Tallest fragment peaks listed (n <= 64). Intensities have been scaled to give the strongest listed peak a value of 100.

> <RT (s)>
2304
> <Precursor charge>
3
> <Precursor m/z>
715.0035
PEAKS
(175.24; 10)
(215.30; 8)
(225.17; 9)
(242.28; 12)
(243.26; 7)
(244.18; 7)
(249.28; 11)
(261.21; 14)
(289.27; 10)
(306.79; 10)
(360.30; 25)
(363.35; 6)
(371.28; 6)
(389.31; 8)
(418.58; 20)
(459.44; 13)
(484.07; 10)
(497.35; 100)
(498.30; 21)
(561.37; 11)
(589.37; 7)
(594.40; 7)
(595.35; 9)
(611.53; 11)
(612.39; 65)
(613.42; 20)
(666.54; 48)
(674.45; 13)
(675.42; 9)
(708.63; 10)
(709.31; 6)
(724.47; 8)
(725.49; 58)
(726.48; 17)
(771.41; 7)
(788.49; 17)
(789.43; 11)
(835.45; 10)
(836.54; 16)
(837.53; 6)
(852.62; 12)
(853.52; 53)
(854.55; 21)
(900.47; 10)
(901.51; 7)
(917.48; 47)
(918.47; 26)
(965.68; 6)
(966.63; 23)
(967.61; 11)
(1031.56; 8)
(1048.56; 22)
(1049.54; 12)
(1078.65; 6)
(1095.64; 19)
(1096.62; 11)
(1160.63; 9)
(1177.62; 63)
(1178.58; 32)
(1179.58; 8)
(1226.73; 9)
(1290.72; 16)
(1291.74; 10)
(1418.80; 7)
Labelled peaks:
175.24	y1
289.27	y2
360.30	y3
497.35	y4
249.28	y4^2+
612.39	y5
306.79	y5^2+
725.49	y6
363.35	y6^2+
853.52	y7
966.63	y8
484.07	y8^2+
1095.64	y9
1226.73	y10
389.31	b3
561.37	b5
674.45	b6
788.49	b7
917.48	b8
459.44	b8^2+
1048.56	b9
1177.62	b10
589.37	b10^2+
1290.72	b11
1418.80	b12
594.40	y5-H2O
835.45	y7-H2O
836.54	y7-NH3
1078.65	y9-NH3
242.28	b2-H2O
371.28	b3-H2O
771.41	b7-NH3
900.47	b8-NH3
1031.56	b9-NH3
595.35	y5-NH3 or b15^3+
709.31	precursor-H2O^3+
498.30	y4 isotope
613.42	y5 isotope
726.48	y6 isotope
837.53	y7-NH3 isotope
854.55	y7 isotope
901.51	b8-NH3 isotope
918.47	b8 isotope
967.61	y8 isotope
1049.54	b9 isotope
1096.62	y9 isotope
1178.58	b10 isotope
1291.74	b11 isotope
Best match: KMEGDLNEMEIQLS(+27.99)HANR
Confidence: fairly high
Also possible: nothing close
Mods: formylation on S14 | Molecular formula: C87H143N27O32S2 | Calculated monoisotopic mass: 2141.9834 Da | Share of listed intensity explained: 83% | Cleavages seen: 14 of 17 | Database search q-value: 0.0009 | Neutral mass: 2141.989 Da

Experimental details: The sample derives from Homo sapiens. The sample: material: skeletal muscle biopsy; clinical group: healthy (no neuromuscular disorder); extract: whole tissue protein lysate, tryptic digest. Cleavage enzyme: trypsin. The fragmentation method was HCD, and the measurements were made on Orbitrap Fusion Lumos. Fragment masses are of low resolution, good to about 0.5 m/z.